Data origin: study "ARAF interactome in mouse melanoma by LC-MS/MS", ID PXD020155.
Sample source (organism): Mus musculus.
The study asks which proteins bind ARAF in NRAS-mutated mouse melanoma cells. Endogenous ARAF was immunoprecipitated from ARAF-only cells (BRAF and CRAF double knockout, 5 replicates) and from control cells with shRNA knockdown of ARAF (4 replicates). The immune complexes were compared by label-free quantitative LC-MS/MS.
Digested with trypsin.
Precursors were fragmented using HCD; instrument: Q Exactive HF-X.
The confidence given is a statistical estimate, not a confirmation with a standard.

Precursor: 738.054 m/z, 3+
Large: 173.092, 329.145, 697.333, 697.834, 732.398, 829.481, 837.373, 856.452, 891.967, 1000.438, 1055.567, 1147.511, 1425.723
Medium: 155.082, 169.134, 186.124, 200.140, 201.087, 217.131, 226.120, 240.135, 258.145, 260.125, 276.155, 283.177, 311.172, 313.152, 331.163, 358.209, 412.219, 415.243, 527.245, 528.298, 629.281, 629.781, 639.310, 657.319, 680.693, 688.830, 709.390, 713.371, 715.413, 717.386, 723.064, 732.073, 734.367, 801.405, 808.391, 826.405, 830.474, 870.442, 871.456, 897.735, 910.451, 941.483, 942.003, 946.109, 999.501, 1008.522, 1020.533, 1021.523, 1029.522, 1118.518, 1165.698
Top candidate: TASAVAGKTPDASPEPKDQTLK
Est. probability: 0.90
Mods: none
Elemental formula: C94H158N26O35
Calculated monoisotopic mass: 2211.1383 Da
Intensity explained: 33%
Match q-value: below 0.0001
Source protein: 26S proteasome non-ATPase regulatory subunit 1 (Psmd1, Q3TXS7)
Location: 303-324
Order not shown by the fragments: T1-A2, G7-T9, P10-D11, A12-S13, P14-E15, P16-K22
Explained peaks:
y7	829.481
y7(2+)	415.243
y9	1055.567
y9(2+)	528.298
y13	1425.723
y13(2+)	713.371
y16(2+)	856.452
y17(2+)	891.967
y18(2+)	941.483
y20(2+)	1020.533
y20(3+)	680.693
b2	173.092
b3	260.125
b4	331.163
b11	999.501
y6-17(2+)	358.209
b2-18	155.082
b4-18	313.152
b5-18	412.219
int SAV-18	240.135
int SAV	258.145